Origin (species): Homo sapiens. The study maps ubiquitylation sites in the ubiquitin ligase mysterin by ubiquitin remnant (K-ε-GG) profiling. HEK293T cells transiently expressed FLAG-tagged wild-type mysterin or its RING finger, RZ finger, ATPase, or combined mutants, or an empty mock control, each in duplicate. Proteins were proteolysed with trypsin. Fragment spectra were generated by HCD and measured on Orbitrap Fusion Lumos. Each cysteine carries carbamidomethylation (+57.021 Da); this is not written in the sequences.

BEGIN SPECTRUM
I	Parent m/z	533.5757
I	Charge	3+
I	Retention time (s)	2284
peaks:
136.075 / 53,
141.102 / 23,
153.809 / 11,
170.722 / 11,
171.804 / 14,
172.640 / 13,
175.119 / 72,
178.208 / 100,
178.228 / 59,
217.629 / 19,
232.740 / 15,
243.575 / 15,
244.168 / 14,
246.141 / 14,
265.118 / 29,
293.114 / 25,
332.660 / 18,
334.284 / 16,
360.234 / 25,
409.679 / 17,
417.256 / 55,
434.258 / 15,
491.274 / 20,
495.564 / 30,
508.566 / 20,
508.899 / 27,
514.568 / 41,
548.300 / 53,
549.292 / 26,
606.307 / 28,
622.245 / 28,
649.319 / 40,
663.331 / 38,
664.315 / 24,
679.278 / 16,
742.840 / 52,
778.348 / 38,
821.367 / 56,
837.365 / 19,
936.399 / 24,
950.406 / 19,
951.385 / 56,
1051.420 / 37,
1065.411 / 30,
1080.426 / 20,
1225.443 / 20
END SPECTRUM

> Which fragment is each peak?
175.12 = y1 +R | 417.26 = y2 +K[GG] | 548.30 = y3 +M | 663.33 = y4 +D | 778.35 = y5 +D | 950.41 = y7 +GD | 1065.41 = y8 +D | 679.28 = y10²⁺ +YE | 649.32 = b5 | 821.37 = b7 +GD | 936.40 = b8 +D | 1051.42 = b9 +D | 136.08 = imm Y

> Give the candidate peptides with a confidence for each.
  KIYEDGDDDMK[GG]R (almost certain)

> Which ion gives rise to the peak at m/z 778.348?
The ion observed at m/z 778.348 is y5. It represents the last 5 residues (DDMKR), charge 1+.

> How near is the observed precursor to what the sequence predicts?
Referenced to the computed m/z of 533.5754, the error is +0.6 ppm.

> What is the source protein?
Calcyclin-binding protein (CACYBP, Q9HB71), residues 197 to 208.

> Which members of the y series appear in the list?
y1, y2, y3, y4, y5, y7, y8 and y10.